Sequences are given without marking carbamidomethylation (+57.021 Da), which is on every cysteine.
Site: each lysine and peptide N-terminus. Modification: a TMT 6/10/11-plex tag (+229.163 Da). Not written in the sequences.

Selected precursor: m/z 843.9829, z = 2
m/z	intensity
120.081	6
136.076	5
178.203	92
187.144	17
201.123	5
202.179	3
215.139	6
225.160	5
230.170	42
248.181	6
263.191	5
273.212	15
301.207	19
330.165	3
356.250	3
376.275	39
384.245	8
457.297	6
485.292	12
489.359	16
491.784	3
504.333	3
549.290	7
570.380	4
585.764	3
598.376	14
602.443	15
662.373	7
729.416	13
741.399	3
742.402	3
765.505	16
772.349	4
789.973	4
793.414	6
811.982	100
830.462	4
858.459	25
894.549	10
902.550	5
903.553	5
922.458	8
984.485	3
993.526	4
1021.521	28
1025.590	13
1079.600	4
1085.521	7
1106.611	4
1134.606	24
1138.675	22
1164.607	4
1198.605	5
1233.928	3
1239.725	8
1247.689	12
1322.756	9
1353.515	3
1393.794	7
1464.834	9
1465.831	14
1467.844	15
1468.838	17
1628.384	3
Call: AM[+15.9949]TLMEYLIK (99%)
Chemical formula: C71[13C]8H133N13[15N]2O20S2
Calculated mass: 1685.9502 Da
Backbone bonds with an ion: 9 of 9
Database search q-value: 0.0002
Protein: Epsin-1 (Epn1, Q80VP1)
Neutral mass: 1685.951 Da
Residues whose order the peaks leave open: none
Labelled peaks:
120.081	6	unassigned
136.076	5	imm Y
178.203	92	unassigned
187.144	17	unassigned
201.123	5	unassigned
202.179	3	unassigned
215.139	6	unassigned
225.160	5	unassigned
230.170	42	cleaved tag
248.181	6	unassigned
263.191	5	unassigned
273.212	15	a1
301.207	19	b1
330.165	3	unassigned
356.250	3	unassigned
376.275	39	y1
384.245	8	b2-64
457.297	6	unassigned
485.292	12	b3-64
489.359	16	y2
491.784	3	unassigned
504.333	3	unassigned
549.290	7	b3
570.380	4	unassigned
585.764	3	unassigned
598.376	14	b4-64
602.443	15	y3
662.373	7	b4
729.416	13	b5-64
741.399	3	unassigned
742.402	3	unassigned
765.505	16	y4
772.349	4	unassigned
789.973	4	unassigned
793.414	6	b5
811.982	100	p-64^2
830.462	4	unassigned
858.459	25	b6-64
894.549	10	y5
902.550	5	unassigned
903.553	5	unassigned
922.458	8	b6
984.485	3	unassigned
993.526	4	unassigned
1021.521	28	b7-64
1025.590	13	y6
1079.600	4	unassigned
1085.521	7	b7
1106.611	4	unassigned
1134.606	24	b8-64
1138.675	22	y7
1164.607	4	unassigned
1198.605	5	b8
1233.928	3	unassigned
1239.725	8	y8
1247.689	12	b9-64
1322.756	9	y9-64
1353.515	3	unassigned
1393.794	7	unassigned
1464.834	9	unassigned
1465.831	14	unassigned
1467.844	15	unassigned
1468.838	17	unassigned
1628.384	3	unassigned

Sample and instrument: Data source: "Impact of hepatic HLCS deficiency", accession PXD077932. Sample from Mus musculus. Sample conditions: run type: fraction series; material: liver; genotype: Hlcs floxed; time: 24 h fasted; tmt mix: eGFP-injected control and iCre-injected Hlcs liver knockout; fraction: 24. Cleavage enzyme: trypsin. How were the spectra acquired? On Orbitrap Fusion Lumos, using HCD.